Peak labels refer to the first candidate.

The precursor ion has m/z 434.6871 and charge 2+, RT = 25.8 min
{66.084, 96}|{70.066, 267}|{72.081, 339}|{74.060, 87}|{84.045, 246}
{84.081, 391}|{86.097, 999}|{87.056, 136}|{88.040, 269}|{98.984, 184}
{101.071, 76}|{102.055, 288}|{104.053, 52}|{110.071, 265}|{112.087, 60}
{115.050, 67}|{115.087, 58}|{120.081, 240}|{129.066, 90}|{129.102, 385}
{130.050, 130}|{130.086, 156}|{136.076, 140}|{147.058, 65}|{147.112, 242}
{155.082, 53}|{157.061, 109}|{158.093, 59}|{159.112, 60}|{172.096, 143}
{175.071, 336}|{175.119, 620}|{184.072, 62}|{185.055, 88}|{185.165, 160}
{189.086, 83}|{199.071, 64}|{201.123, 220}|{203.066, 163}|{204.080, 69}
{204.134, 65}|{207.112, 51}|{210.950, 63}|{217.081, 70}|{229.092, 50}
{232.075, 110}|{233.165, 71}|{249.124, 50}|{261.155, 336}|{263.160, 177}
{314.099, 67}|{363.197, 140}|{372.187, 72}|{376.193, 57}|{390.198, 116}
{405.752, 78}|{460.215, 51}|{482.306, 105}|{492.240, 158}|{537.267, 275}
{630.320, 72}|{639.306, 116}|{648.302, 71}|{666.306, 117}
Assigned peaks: 147.112 y1 +K | 204.134 y2 +G | 261.155 y3 +G | 390.198 y4 +E | 537.267 y5 +F | 666.306 y6 +E | 203.066 b2 +DS | 129.102 y1-H2O | 130.086 y1-NH3 | 372.187 y4-H2O | 648.302 y6-H2O | 185.055 b2-H2O | 314.099 b3-H2O | 88.040 a1 | 175.071 a2 | 84.045 imm(E-H2O) | 84.081 imm(K-NH3) | 102.055 imm(E) | 120.081 imm(F)
Match: DSEFEGGK (high)
Mods: none | Monoisotopic mass: 867.3610 Da | Error: -1.6 ppm | Matched intensity: 39% | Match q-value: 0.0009 | Observed mass: 867.360 Da

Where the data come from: The sample analysed here came from Mus musculus. The sample: strain: Pkd1 flox/flox; Pax8rtTA; TetOCre; material: primary kidney cell culture; extract: anti-Anks3 immunoprecipitate, 75 kDa gel band. Enzyme: trypsin. MS used: Q Exactive Plus.